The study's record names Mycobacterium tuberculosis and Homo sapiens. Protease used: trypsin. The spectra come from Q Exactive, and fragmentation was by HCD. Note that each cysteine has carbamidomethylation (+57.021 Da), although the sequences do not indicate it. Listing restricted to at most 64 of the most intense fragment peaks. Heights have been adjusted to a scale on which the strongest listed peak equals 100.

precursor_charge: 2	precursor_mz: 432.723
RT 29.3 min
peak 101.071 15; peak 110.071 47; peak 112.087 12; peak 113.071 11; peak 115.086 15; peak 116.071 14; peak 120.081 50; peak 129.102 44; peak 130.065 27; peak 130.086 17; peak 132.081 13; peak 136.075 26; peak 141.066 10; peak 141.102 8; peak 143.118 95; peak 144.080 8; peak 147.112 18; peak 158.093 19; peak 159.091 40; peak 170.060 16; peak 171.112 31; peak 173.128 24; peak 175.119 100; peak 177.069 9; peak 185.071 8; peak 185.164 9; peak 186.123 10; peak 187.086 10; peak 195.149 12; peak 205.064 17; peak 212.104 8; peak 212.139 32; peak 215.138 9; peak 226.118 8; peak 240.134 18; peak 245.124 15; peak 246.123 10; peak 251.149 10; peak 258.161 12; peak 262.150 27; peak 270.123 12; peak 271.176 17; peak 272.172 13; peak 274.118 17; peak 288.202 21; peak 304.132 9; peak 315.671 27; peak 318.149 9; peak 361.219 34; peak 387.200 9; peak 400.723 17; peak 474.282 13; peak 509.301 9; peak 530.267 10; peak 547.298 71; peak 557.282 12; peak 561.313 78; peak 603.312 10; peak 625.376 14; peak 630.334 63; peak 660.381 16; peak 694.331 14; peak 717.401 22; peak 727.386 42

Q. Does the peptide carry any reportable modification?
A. Yes, report oxidation on M1.

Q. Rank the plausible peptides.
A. M(ox)GVSWIR - 99%

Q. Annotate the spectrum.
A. 175.119: y1 | 561.313: y4 | 159.091: immonium W | 717.401: y6 | 288.202: y2 | 158.093: y1-NH3 | 240.134: b3-CH4SO | 205.064: b2 | 271.176: y2-NH3 | 400.723: prec-CH4SO(2+) | 660.381: y5 | 474.282: y3 | 112.087: immonium R-NH3 | 141.066: b2-CH4SO | 177.069: a2 | 304.132: b3 | 387.200: int SWI

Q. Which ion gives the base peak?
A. m/z 175.119 is labelled y1, which refers to the last residue (R), charge 1+.

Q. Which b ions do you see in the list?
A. b2 and b3.

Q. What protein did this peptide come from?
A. Immunoglobulin heavy variable 2-26 (IGHV2-26, A0A0B4J1V2, Homo sapiens), residues 53 to 59.

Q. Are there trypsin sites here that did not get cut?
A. No missed sites.